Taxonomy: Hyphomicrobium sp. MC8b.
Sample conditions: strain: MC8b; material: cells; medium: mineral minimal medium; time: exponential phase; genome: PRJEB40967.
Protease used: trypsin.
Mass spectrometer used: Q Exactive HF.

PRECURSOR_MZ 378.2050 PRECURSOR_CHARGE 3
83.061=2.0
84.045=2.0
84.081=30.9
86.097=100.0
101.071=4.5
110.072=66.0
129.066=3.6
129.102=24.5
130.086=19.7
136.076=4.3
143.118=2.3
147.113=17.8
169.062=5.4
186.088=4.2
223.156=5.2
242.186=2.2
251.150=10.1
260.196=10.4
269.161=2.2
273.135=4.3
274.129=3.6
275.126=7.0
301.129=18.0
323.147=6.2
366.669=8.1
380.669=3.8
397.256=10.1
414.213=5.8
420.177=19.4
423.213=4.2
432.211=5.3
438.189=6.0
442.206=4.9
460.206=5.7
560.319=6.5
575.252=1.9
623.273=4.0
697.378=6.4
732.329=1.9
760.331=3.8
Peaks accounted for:
m/z 147.113: y1+
m/z 260.196: y2+
m/z 397.256: y3+
m/z 560.319: y4+
m/z 697.378: y5+
m/z 129.102: y1-H2O+
m/z 130.086: y1-NH3+
m/z 242.186: y2-H2O+
m/z 143.118: a2+
m/z 186.088: internal-GQ
m/z 223.156: internal-HL-CO
m/z 251.150: internal-HL
m/z 273.135: internal-HY-CO
m/z 275.126: internal-HH
m/z 301.129: internal-HY
m/z 323.147: internal-GQH
m/z 414.213: internal-YHL
m/z 438.189: internal-HHY
m/z 460.206: internal-GQHH
m/z 575.252: internal-HHYH
m/z 84.045: Imm-Q-NH3
m/z 84.081: Imm-K-NH3
m/z 86.097: Imm-L/I
m/z 101.071: Imm-Q
m/z 110.072: Imm-H
m/z 136.076: Imm-Y
Match: LGQHHYHLK (99%)
Formula: C52H77N17O12; Calculated mass: 1131.5938 Da; Mass error: -0.5 ppm; Bond coverage: 5 of 8; Residues the ladder does not order: L1-H4